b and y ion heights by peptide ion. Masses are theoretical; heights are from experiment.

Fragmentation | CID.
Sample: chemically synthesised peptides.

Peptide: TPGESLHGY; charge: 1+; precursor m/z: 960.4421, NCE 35
376.162,0.27 (y3)
489.246,0.05 (y4)
576.278,0.15 (y5)
585.288,0.06 (b6)
705.320,0.11 (y6)
722.347,0.34 (b7)
762.342,1.00 (y7)
779.368,0.25 (b8)
859.394,0.10 (y8)

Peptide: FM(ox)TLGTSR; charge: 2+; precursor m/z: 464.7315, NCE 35
262.151,0.03 (y2)
295.111,0.43 (b2)
363.199,0.05 (y3)
391.197,0.05 (y7^2)
396.159,0.12 (b3)
420.220,0.31 (y4)
509.243,0.05 (b4)
533.304,0.21 (y5)
634.352,1.00 (y6)
781.387,0.03 (y7)

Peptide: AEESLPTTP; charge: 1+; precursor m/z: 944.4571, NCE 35
330.130,0.02 (b3)
415.219,0.68 (y4)
528.303,0.02 (y5)
530.246,0.11 (b5)
728.346,0.05 (b7)
829.394,1.00 (b8)